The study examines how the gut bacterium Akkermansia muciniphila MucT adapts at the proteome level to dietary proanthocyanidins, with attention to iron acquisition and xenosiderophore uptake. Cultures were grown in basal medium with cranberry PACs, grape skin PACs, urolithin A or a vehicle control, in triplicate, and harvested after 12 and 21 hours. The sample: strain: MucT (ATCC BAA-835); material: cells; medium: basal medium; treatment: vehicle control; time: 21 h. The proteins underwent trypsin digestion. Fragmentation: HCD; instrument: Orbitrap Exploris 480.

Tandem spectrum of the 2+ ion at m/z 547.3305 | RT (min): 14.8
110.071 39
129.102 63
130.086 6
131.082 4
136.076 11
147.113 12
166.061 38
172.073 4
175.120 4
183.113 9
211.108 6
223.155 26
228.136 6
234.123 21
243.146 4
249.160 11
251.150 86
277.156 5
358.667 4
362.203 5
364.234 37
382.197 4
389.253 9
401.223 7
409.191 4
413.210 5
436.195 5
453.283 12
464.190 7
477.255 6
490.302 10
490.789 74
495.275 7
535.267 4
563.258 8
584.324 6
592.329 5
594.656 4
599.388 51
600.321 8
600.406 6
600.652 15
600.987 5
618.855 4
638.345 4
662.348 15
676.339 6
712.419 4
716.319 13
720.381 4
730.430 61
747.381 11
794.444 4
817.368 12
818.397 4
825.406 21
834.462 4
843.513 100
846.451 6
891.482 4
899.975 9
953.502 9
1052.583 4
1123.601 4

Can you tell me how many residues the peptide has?
The peptide has 10 residues.

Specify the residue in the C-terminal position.
That is lysine (K).

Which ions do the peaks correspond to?
* 147.113 = y1+ +K
* 389.253 = y4+ +GGK
* 599.388 = y6+ +PI
* 730.430 = y7+ +M
* 843.513 = y8+ +I
* 490.789 = y9++ +H
* 251.150 = b2+ +IH
* 364.234 = b3+ +I
* 495.275 = b4+ +M
* 592.329 = b5+ +P
* 129.102 = y1-H2O+
* 130.086 = y1-NH3+
* 401.223 = b8-H2O++
* 223.155 = a2+
* 243.146 = GGK internal
* 453.283 = PIGGK internal
* 110.071 = immonium H

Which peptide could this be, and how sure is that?
1) IHIMPIGGKK (0.99)
Probable co-eluting peptide: LNGTPDNHVLAVKYGDKGASK (4+, m/z 546.79): b2+ 228.136, y4+ 362.203, y5+ 490.302, y7+ 662.348, y8+ 825.406, y9+ 953.502